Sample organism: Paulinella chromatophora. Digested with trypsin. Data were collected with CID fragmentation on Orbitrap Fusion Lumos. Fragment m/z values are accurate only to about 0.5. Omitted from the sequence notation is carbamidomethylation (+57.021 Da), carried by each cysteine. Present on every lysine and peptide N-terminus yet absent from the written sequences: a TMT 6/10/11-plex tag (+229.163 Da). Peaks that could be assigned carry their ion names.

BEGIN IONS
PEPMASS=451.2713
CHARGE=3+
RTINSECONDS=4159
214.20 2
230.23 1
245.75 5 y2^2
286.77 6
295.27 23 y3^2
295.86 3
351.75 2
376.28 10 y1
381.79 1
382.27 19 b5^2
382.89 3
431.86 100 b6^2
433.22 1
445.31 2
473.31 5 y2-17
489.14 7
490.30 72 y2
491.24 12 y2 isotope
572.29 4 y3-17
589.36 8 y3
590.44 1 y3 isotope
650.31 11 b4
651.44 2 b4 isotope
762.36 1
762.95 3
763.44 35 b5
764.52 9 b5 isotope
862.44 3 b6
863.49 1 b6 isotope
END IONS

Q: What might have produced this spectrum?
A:
* ASDFLVNK 0.99

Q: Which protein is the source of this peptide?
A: Chaperonin GroEL (groEL, B1X3Z7), residues 122 to 129.